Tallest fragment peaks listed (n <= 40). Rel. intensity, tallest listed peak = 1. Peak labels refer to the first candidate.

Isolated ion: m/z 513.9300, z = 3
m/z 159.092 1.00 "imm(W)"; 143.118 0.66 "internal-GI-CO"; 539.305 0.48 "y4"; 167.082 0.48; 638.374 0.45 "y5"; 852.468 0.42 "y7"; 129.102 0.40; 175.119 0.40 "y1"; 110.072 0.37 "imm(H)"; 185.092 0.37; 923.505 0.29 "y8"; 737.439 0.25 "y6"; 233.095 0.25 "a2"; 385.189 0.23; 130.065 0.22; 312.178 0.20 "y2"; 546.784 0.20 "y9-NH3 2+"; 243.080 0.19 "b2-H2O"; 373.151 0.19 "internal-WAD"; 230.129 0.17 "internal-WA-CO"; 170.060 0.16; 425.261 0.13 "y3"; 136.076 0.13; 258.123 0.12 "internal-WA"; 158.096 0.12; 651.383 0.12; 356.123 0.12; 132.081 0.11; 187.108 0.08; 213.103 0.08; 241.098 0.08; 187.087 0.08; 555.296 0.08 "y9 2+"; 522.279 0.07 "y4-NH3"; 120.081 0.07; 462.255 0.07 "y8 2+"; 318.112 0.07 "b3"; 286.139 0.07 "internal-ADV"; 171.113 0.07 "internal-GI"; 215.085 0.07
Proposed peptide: EMGIWADVVNLHR (prob. 0.99)
Chemical formula: C68H106N20O19S
Mass error: +1.2 ppm
Backbone bonds with an ion: 10 of 12
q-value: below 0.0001
Taxon: Salmonella enterica
Stretches of unproven order: E1-G3

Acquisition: Material from Salmonella enterica subsp. enterica serovar Cerro was analysed. Conditions of this sample: strain: Cerro 87; material: cell lysate pull-down; medium: LB; treatment: PT-modified DNA probe B12 pull-down. Cleavage enzyme: trypsin. Source instrument: Q Exactive.